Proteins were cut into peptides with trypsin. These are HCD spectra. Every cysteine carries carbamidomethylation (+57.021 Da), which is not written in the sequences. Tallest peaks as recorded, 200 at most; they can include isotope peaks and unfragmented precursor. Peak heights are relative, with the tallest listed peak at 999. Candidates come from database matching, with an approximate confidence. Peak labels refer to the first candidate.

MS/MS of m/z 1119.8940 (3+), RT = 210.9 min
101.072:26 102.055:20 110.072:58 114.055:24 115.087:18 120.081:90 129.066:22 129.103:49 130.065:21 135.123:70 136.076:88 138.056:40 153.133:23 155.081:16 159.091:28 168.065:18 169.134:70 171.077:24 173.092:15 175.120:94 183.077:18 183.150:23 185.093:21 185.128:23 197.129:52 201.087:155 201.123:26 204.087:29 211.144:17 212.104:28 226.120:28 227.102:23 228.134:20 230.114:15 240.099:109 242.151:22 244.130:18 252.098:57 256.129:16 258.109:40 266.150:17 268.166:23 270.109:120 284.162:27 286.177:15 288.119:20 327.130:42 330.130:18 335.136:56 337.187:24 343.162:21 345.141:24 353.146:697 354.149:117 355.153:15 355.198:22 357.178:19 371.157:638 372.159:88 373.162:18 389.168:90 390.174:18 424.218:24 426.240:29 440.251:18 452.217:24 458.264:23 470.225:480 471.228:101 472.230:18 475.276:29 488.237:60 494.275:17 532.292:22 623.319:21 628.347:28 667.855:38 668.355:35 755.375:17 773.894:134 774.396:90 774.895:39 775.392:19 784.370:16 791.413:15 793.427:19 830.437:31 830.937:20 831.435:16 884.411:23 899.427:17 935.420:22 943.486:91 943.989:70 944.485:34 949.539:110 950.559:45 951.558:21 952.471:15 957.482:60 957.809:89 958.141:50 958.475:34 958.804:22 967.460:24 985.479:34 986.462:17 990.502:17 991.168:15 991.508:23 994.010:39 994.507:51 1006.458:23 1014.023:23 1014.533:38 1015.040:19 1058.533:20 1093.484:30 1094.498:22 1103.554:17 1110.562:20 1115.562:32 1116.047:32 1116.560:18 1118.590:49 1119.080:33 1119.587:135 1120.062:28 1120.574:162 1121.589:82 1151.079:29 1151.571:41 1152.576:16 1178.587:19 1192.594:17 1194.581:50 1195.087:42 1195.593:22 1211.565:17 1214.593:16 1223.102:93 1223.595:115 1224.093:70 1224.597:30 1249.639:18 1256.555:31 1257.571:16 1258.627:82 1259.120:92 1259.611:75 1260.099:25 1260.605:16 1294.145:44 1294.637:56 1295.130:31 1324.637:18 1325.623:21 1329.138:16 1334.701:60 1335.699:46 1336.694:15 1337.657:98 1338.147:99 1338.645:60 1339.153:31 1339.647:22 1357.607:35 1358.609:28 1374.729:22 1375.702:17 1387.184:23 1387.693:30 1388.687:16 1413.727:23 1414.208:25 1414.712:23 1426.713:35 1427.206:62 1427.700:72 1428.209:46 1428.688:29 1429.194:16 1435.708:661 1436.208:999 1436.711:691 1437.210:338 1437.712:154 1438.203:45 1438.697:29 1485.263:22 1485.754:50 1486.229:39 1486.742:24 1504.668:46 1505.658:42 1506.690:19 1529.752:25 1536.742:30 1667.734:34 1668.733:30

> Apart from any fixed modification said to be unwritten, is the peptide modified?
Yes, the following: acetylation on the N-terminus.

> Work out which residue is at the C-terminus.
R, that is, arginine.

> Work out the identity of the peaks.
- internal AG-CO, 101.07
- E immonium, 102.06
- b(1), 114.06
- internal AG, 129.07
- Y immonium, 136.08
- W immonium, 159.09
- internal VP-CO, 169.13
- a(2), 173.09
- y(1), 175.12
- b(2)-H2O, 183.08
- internal IP-CO, 183.15
- internal VP, 197.13
- b(2), 201.09
- internal TV, 201.12
- internal IP, 211.14
- internal SAA-H2O, 212.10
- internal PE, 227.10
- internal SAA, 230.11
- internal PVS-H2O, 266.15
- b(3)-H2O, 270.11
- internal PVS, 284.16
- b(3), 288.12
- internal PDN, 327.13
- internal NET, 345.14
- internal PVSA, 355.20
- b(4)-H2O, 371.16
- b(4)-H2O+i, 372.16
- b(4)-H2O+2i, 373.16
- b(4), 389.17
- b(4)+i, 390.17
- b(5)-H2O, 470.23
- b(5)-H2O+i, 471.23
- b(5)-H2O+2i, 472.23
- y(7)²⁺, 475.28
- b(5), 488.24
- y(4), 494.28
- y(11)²⁺, 667.86
- y(11)²⁺+i, 668.36
- y(13)²⁺, 773.89
- y(13)²⁺+i, 774.40
- y(13)²⁺+2i, 774.90
- y(13)²⁺+3i, 775.39
- y(14)²⁺, 830.44
- y(14)²⁺+i, 830.94
- y(14)²⁺+2i, 831.44
- y(16)²⁺, 943.49
- y(16)²⁺+i, 943.99
- y(16)²⁺+2i, 944.49
- y(7), 949.54
- b(11)-H2O, 952.47
- y(17)²⁺, 994.01
- y(17)²⁺+i, 994.51
- y(18)²⁺, 1058.53
- b(13)-H2O, 1110.56
- y(19)²⁺, 1115.56
- y(20)²⁺, 1151.08
- y(20)²⁺+i, 1151.57
- y(21)²⁺, 1194.58
- y(21)²⁺+i, 1195.09
- y(21)²⁺+2i, 1195.59
- y(22)-NH3²⁺, 1214.59
- y(22)²⁺, 1223.10
- y(22)²⁺+i, 1223.60
- y(22)²⁺+2i, 1224.09
- y(22)²⁺+3i, 1224.60
- y(23)²⁺, 1258.63
- y(23)²⁺+i, 1259.12
- y(23)²⁺+2i, 1259.61
- y(24)²⁺, 1294.15
- y(24)²⁺+i, 1294.64
- y(24)²⁺+2i, 1295.13
- y(25)-NH3²⁺, 1329.14
- y(11), 1334.70
- y(11)+i, 1335.70
- y(11)+2i, 1336.69
- y(25)²⁺, 1337.66
- y(25)²⁺+i, 1338.15
- y(25)²⁺+2i, 1338.65
- y(25)²⁺+3i, 1339.15
- y(26)²⁺, 1387.18
- y(26)²⁺+i, 1387.69
- y(27)-H2O²⁺, 1426.71
- y(27)-H2O²⁺+i, 1427.21
- y(27)-H2O²⁺+2i, 1427.70
- y(27)-H2O²⁺+3i, 1428.21
- y(27)²⁺, 1435.71
- y(27)²⁺+i, 1436.21
- y(27)²⁺+2i, 1436.71
- y(27)²⁺+3i, 1437.21
- y(28)²⁺, 1485.26
- y(28)²⁺+i, 1485.75
- y(13)-NH3, 1529.75

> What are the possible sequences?
[Acetyl]-ASSTVPVSAAGSANETPEIPDNVGDWLRGVYR
Confidence in the match: 0.90

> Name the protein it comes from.
Mitochondrial import receptor subunit TOM6 homolog (TOMM6, Q96B49), residues 2 to 33.

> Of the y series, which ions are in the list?
y1, y4, y7, y11, y13, y14, y16, y17, y18, y19, y20, y21, y22, y23, y24, y25, y26, y27 and y28.

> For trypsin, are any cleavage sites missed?
After R28; 1 in total.

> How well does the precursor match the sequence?
Error in ppm: +9.8 (calculated m/z 1119.8830).